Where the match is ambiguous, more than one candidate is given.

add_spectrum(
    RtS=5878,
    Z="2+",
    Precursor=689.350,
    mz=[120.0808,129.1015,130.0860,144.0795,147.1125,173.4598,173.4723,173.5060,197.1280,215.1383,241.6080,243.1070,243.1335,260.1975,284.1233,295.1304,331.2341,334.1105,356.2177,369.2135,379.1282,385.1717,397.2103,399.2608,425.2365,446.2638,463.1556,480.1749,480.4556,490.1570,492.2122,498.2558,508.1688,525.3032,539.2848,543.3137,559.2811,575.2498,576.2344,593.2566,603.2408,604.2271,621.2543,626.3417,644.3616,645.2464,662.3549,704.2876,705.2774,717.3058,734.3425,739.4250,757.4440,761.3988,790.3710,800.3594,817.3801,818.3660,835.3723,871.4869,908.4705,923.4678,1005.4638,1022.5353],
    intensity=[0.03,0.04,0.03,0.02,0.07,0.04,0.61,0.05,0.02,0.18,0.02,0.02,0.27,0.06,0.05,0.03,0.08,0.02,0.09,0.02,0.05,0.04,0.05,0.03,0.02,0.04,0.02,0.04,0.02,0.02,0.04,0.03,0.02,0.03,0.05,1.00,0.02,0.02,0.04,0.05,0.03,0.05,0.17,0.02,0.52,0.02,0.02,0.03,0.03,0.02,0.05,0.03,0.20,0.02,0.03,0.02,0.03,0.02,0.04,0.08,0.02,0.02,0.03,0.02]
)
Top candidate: LEIC[Trioxidation]NLTPDALK, high
Mods: trioxidation on C4 | Calculated mass: 1376.6857 Da | Explained intensity: 71% | Cleavages seen: 10 of 11 | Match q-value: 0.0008 | Observed mass: 1376.685 Da | Order not shown by the fragments: L1-E2
Peak labels: 129.1015 y1-H2O, 130.0860 y1-NH3, 147.1125 y1, 215.1383 a2, 243.1335 b2, 260.1975 y2, 284.1233 PDA internal, 331.2341 y3, 356.2177 b3, 379.1282 IC[Trioxidation]N internal, 385.1717 TPDA internal, 397.2103 PDAL internal, 446.2638 y4, 480.1749 C[Trioxidation]NLT internal, 492.2122 IC[Trioxidation]NL internal, 508.1688 EIC[Trioxidation]N internal, 525.3032 y5-H2O, 543.3137 y5, 559.2811 y10-H2O++, 593.2566 a5, 603.2408 b5-H2O, 604.2271 b5-NH3, 621.2543 b5, 644.3616 y6, 717.3058 b6-NH3, 734.3425 b6, 757.4440 y7, 817.3801 b7-H2O, 818.3660 b7-NH3, 871.4869 y8, 1005.4638 y9-NH3

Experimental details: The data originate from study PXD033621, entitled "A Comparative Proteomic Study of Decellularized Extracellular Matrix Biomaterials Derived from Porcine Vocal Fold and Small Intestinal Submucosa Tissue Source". Source organism: Sus scrofa. The study compares the proteomes of decellularized extracellular matrix (dECM) biomaterials from two porcine tissue sources. Native vocal fold tissue, vocal fold dECM, and a commercial small intestinal submucosa dECM were each analysed in six runs. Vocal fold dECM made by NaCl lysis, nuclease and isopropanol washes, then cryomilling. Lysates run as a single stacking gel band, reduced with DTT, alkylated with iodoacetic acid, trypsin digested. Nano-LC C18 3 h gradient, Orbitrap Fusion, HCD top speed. The sample: material: small intestinal submucosa; treatment: decellularized (commercial). Protease used: trypsin. Instrument of acquisition: Orbitrap Fusion.